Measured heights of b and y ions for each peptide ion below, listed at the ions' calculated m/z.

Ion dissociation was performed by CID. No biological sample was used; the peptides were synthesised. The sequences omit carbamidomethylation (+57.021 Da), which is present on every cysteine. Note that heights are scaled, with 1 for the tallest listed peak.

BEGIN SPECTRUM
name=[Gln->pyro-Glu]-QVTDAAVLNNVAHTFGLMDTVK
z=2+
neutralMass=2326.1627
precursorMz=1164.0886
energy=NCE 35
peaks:
[569.257,1.00] [b6]
[498.219,0.75] [b5]
[951.001,0.75] [y18++]
[1219.614,0.60] [y11]
[1011.518,0.59] [y9]
[668.325,0.47] [b7]
[1148.577,0.46] [y10]
[1108.563,0.38] [b11]
[427.182,0.36] [b4]
[763.402,0.33] [y7]
[1546.768,0.32] [y14]
[1318.682,0.31] [y12]
[1659.852,0.29] [y15]
[830.430,0.28] [y15++]
[910.470,0.28] [y8]
[1432.725,0.26] [y13]
[915.483,0.20] [y17++]
[1009.495,0.19] [b10]
[1316.659,0.18] [b13]
[593.296,0.17] [y5]
[879.964,0.16] [y16++]
[782.891,0.14] [b15++]
[1417.707,0.14] [b14]
[1008.515,0.13] [y19++]
[1758.921,0.13] [y16]
[781.409,0.12] [b8]
[462.256,0.11] [y4]
[1564.775,0.11] [b15]
[347.229,0.10] [y3]
[811.402,0.10] [b16++]
[1734.881,0.10] [b17]
[933.464,0.09] [b18++]
[706.380,0.08] [y6]
[773.888,0.08] [y14++]
[1041.502,0.08] [b20++]
[1091.036,0.08] [b21++]
[895.452,0.07] [b9]
[1059.038,0.07] [y20++]
[658.833,0.05] [b13++]
[716.866,0.05] [y13++]
[990.978,0.05] [b19++]
[1621.797,0.05] [b16]
[1980.948,0.04] [b19]
[659.845,0.03] [y12++]
[709.357,0.03] [b14++]
[867.944,0.03] [b17++]
[610.311,0.02] [y11++]
[1179.600,0.02] [b12]
[1829.958,0.02] [y17]
[1865.921,0.02] [b18]
END SPECTRUM

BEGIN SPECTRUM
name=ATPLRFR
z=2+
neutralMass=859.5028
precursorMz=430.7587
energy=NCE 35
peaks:
[344.716,1.00] [y5++]
[688.425,0.18] [y5]
[395.240,0.14] [y6++]
[175.119,0.13] [y1]
[686.398,0.09] [b6]
[322.187,0.08] [y2]
[173.092,0.06] [b2]
[539.330,0.05] [b5]
[478.288,0.02] [y3]
[591.373,0.02] [y4]
END SPECTRUM

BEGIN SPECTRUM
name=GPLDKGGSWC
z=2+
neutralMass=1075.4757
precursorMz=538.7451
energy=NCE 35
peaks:
[510.234,1.00] [y9++]
[898.442,0.79] [b9]
[809.325,0.64] [y7]
[511.287,0.44] [b5]
[179.048,0.33] [y1]
[694.298,0.30] [y6]
[712.362,0.28] [b8]
[922.409,0.27] [y8]
[509.181,0.22] [y4]
[365.128,0.20] [y2]
[383.193,0.15] [b4]
[268.166,0.13] [b3]
[566.203,0.13] [y5]
[347.652,0.11] [y6++]
[452.160,0.10] [y3]
[625.330,0.10] [b7]
[313.169,0.09] [b7++]
[356.685,0.09] [b8++]
[461.708,0.08] [y8++]
[405.166,0.06] [y7++]
[284.658,0.04] [b6++]
[155.081,0.03] [b2]
[568.309,0.02] [b6]
END SPECTRUM

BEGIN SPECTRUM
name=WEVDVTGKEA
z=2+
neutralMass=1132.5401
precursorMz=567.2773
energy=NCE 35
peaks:
[787.362,1.00] [b7]
[347.193,0.46] [y3]
[818.425,0.19] [y8]
[316.129,0.13] [b2]
[522.753,0.13] [b9++]
[505.262,0.11] [y5]
[719.357,0.07] [y7]
[915.457,0.06] [b8]
[404.214,0.04] [y4]
[415.198,0.04] [b3]
[530.225,0.04] [b4]
[604.330,0.04] [y6]
[629.293,0.04] [b5]
[730.341,0.02] [b6]
END SPECTRUM

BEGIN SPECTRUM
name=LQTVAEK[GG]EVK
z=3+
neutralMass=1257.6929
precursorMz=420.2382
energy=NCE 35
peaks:
[509.282,1.00] [y8++]
[573.312,0.28] [y9++]
[242.150,0.24] [b2]
[246.181,0.20] [y2]
[817.441,0.18] [y6]
[409.224,0.17] [y6++]
[617.362,0.12] [y4]
[309.184,0.09] [y4++]
[458.759,0.08] [y7++]
[375.224,0.07] [y3]
[507.267,0.07] [b8++]
[147.113,0.06] [y1]
[442.266,0.06] [b4]
[746.404,0.06] [y5]
[373.706,0.05] [y5++]
[343.198,0.04] [b3]
[513.303,0.04] [b5]
[642.346,0.04] [b6]
[556.801,0.03] [b9++]
END SPECTRUM

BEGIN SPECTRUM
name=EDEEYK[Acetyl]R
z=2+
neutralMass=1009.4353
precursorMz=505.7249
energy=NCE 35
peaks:
[345.224,1.00] [y2]
[175.119,0.58] [y1]
[637.330,0.47] [y4]
[374.119,0.21] [b3]
[766.373,0.17] [y5]
[383.690,0.12] [y5++]
[508.288,0.07] [y3]
[836.331,0.06] [b6]
[245.077,0.05] [b2]
[441.204,0.04] [y6++]
[666.225,0.04] [b5]
[319.169,0.03] [y4++]
[881.400,0.02] [y6]
END SPECTRUM

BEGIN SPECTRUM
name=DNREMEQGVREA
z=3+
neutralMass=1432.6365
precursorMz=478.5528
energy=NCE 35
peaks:
[602.791,1.00] [y10++]
[531.289,0.32] [y5]
[452.185,0.24] [b7++]
[388.156,0.13] [b6++]
[460.219,0.13] [y8++]
[659.347,0.11] [y6]
[330.177,0.09] [y6++]
[375.199,0.07] [y3]
[775.304,0.07] [b6]
[386.178,0.06] [b3]
[608.280,0.05] [b10++]
[646.261,0.05] [b5]
[672.802,0.05] [b11++]
[515.221,0.04] [b4]
[394.698,0.03] [y7++]
[530.230,0.03] [b9++]
[230.077,0.02] [b2]
[323.634,0.02] [b5++]
[474.267,0.02] [y4]
[788.390,0.02] [y7]
[219.098,0.01] [y2]
[258.114,0.01] [b4++]
[266.148,0.01] [y5++]
END SPECTRUM

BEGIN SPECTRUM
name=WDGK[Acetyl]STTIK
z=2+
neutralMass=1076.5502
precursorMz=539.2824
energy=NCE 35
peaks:
[776.451,1.00] [y7]
[549.324,0.34] [y5]
[891.478,0.28] [y8]
[302.114,0.23] [b2]
[462.292,0.16] [y4]
[361.245,0.15] [y3]
[260.197,0.11] [y2]
[529.241,0.11] [b4]
[719.430,0.10] [y6]
[359.135,0.05] [b3]
[931.452,0.05] [b8]
[388.729,0.02] [y7++]
[446.243,0.02] [y8++]
[616.273,0.02] [b5]
[466.230,0.01] [b8++]
[818.368,0.01] [b7]
END SPECTRUM

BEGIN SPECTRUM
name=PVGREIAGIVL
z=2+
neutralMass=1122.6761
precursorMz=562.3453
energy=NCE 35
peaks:
[496.798,1.00] [b10++]
[447.264,0.65] [b9++]
[893.520,0.46] [b9]
[231.170,0.15] [y2]
[723.415,0.08] [b7]
[780.436,0.08] [b8]
[652.378,0.07] [b6]
[390.722,0.06] [b8++]
[927.562,0.04] [y9]
[539.294,0.03] [b5]
[992.589,0.03] [b10]
[270.150,0.02] [b5++]
[362.211,0.02] [b7++]
[410.251,0.02] [b4]
[472.313,0.02] [y5]
[197.128,0.01] [b2]
END SPECTRUM

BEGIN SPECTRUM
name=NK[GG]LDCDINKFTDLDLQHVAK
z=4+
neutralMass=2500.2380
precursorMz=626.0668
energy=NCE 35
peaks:
[715.693,1.00] [y18+++]
[462.269,0.24] [y8++]
[677.998,0.23] [y17+++]
[608.293,0.17] [b9++]
[582.336,0.13] [y5]
[357.188,0.11] [b2]
[789.865,0.11] [b12++]
[348.214,0.10] [y6++]
[639.656,0.10] [y16+++]
[695.420,0.10] [y6]
[762.039,0.10] [b18+++]
[810.447,0.10] [y7]
[796.406,0.08] [y19+++]
[903.920,0.08] [b14++]
[454.277,0.07] [y4]
[640.644,0.07] [b15+++]
[729.016,0.06] [b17+++]
[764.910,0.06] [y13++]
[785.718,0.06] [b19+++]
[470.272,0.05] [b3]
[602.949,0.05] [b14+++]
[643.841,0.05] [y11++]
[846.406,0.05] [b13++]
[860.357,0.05] [b6]
[878.965,0.05] [y15++]
[547.970,0.04] [y14+++]
[585.299,0.04] [b4]
[586.312,0.04] [y15+++]
[732.351,0.04] [b11++]
[405.727,0.03] [y7++]
[510.275,0.03] [y13+++]
[564.607,0.03] [b13+++]
[570.306,0.03] [y10++]
[707.888,0.03] [y12++]
[821.452,0.03] [y14++]
[218.150,0.02] [y2]
[270.820,0.02] [y7+++]
[317.218,0.02] [y3]
[454.887,0.02] [b10+++]
[487.224,0.02] [b7++]
[519.783,0.02] [y9++]
[681.827,0.02] [b10++]
[745.330,0.02] [b5]
[923.531,0.02] [y8]
[958.980,0.02] [y16++]
[960.462,0.02] [b15++]
[973.441,0.02] [b7]
[1016.494,0.02] [y17++]
[1024.491,0.02] [b16++]
[430.682,0.01] [b6++]
[472.261,0.01] [y12+++]
[488.570,0.01] [b11+++]
[683.330,0.01] [b16+++]
[1038.558,0.01] [y9]
END SPECTRUM

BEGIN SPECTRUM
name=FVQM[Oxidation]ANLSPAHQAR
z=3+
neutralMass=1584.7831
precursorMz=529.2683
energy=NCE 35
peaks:
[670.330,1.00] [y12++]
[606.301,0.33] [y11++]
[679.363,0.19] [y6]
[497.265,0.14] [y9++]
[340.185,0.13] [y6++]
[383.701,0.12] [y7++]
[247.144,0.11] [b2]
[511.274,0.11] [y4]
[593.275,0.09] [b5]
[375.203,0.06] [b3]
[440.243,0.05] [y8++]
[719.865,0.05] [y13++]
[707.318,0.04] [b6]
[820.402,0.04] [b7]
[374.215,0.03] [y3]
[522.238,0.03] [b4]
[766.395,0.03] [y7]
[175.119,0.02] [y1]
[256.140,0.02] [y4++]
[582.311,0.02] [y5]
[706.343,0.02] [b13++]
[532.783,0.01] [y10++]
[907.434,0.01] [b8]
END SPECTRUM

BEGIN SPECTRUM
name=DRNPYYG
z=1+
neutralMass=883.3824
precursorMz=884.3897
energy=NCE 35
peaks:
[769.363,1.00] [y6]
[809.358,0.12] [b6]
[386.178,0.07] [b3]
[499.219,0.05] [y4]
[272.135,0.03] [b2]
[613.262,0.02] [y5]
[646.294,0.02] [b5]
END SPECTRUM

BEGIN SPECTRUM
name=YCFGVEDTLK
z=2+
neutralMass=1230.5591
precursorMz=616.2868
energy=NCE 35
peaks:
[908.472,1.00] [y8]
[761.404,0.36] [y7]
[324.101,0.33] [b2]
[605.314,0.15] [y5]
[471.170,0.09] [b3]
[534.755,0.09] [y9++]
[704.383,0.05] [y6]
[361.245,0.04] [y3]
[476.271,0.04] [y4]
[528.191,0.03] [b4]
[756.302,0.03] [b6]
[1068.503,0.03] [y9]
[627.260,0.02] [b5]
[871.329,0.02] [b7]
[1085.461,0.02] [b9]
[454.740,0.01] [y8++]
END SPECTRUM

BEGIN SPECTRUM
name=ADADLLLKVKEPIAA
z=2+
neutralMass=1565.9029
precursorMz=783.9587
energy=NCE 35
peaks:
[855.530,1.00] [y8]
[939.551,1.00] [b9]
[739.435,0.96] [b14++]
[968.614,0.88] [y9]
[599.304,0.87] [b6]
[690.927,0.85] [y13++]
[727.435,0.85] [y7]
[703.916,0.78] [b13++]
[1196.688,0.73] [b11]
[628.366,0.71] [y6]
[712.388,0.69] [b7]
[371.229,0.56] [y4]
[1067.646,0.49] [b10]
[486.219,0.46] [b5]
[598.848,0.45] [b11++]
[1081.698,0.36] [y10]
[597.895,0.34] [y11++]
[748.440,0.26] [y14++]
[500.271,0.24] [y5]
[373.135,0.22] [b4]
[647.374,0.16] [b12++]
[655.408,0.14] [y12++]
[840.483,0.14] [b8]
[484.811,0.07] [y9++]
[541.353,0.06] [y10++]
[1194.782,0.06] [y11]
[258.108,0.05] [b3]
[274.176,0.02] [y3]
[428.269,0.02] [y8++]
[470.279,0.02] [b9++]
[1406.825,0.02] [b13]
[534.327,0.01] [b10++]
[1293.741,0.01] [b12]
[1309.809,0.01] [y12]
END SPECTRUM